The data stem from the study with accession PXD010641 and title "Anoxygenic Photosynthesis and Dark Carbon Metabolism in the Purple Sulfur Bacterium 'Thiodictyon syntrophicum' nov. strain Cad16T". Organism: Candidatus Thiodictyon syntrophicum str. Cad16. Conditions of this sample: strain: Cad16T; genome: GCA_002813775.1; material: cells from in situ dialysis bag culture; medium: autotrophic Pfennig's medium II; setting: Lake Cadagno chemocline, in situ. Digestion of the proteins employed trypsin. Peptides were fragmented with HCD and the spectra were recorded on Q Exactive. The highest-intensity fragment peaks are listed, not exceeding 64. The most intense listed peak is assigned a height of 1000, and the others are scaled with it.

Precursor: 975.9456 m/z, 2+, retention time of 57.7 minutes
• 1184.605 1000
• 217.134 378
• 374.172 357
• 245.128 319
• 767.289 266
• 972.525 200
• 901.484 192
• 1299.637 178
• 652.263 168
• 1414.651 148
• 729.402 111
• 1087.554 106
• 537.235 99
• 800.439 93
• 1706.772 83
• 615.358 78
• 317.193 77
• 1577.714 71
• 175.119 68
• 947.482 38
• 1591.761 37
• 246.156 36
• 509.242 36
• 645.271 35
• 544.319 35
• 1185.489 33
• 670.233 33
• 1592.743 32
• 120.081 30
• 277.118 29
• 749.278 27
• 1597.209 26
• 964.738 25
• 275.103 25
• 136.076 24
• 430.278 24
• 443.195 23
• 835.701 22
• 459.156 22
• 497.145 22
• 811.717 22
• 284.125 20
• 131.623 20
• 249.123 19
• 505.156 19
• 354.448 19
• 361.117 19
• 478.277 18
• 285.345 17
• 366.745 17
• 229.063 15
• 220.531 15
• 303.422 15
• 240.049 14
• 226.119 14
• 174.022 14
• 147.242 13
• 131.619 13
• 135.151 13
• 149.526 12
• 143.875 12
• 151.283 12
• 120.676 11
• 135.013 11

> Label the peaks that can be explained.
175.12 -> y1; 246.16 -> y2; 317.19 -> y3; 430.28 -> y4; 544.32 -> y5; 615.36 -> y6; 729.40 -> y7; 800.44 -> y8; 901.48 -> y9; 972.53 -> y10; 1087.55 -> y11; 1184.61 -> y12; 1299.64 -> y13; 1414.65 -> y14; 1577.71 -> y15; 1706.77 -> y16; 245.13 -> b2; 374.17 -> b3; 537.24 -> b4; 652.26 -> b5; 767.29 -> b6; 749.28 -> b6-H2O; 217.13 -> a2; 509.24 -> a4; 249.12 -> internal-FE-CO; 277.12 -> internal-FE; 284.13 -> internal-PDA; 120.08 -> F immonium; 136.08 -> Y immonium

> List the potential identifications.
1. PFEYDDPDATANANLAAR | 0.99

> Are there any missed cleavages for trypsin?
There are none.